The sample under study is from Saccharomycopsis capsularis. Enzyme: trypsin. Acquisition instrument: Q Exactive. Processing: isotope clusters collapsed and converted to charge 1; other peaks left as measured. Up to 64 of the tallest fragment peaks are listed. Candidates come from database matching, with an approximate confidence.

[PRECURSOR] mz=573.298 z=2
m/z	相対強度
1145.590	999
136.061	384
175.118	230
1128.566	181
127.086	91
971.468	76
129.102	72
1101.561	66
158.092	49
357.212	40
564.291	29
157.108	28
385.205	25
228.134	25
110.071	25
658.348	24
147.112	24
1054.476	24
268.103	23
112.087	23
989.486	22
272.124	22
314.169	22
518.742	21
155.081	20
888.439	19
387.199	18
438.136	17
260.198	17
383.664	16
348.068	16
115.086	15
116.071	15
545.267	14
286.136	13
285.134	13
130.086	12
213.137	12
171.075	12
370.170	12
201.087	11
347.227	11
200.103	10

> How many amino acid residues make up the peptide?
Residues: 10.

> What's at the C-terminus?
R (arginine).

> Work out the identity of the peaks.
y1 at 175.12, y5 at 545.27, y8 at 888.44, y9 at 989.49, b3 at 387.20, b6 at 658.35, b9 at 971.47, y1-H2O at 157.11, y1-NH3 at 158.09, b3-NH3 at 370.17, parent-H2O++ at 564.29, parent at 1145.59, imm. R-NH3 at 112.09

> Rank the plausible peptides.
1) RTEITGPTDR: high, 99%

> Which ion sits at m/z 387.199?
Peak m/z 387.199 -> b3: the first 3 residues (RTE), charge 1+.

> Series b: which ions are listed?
b3, b6 and b9.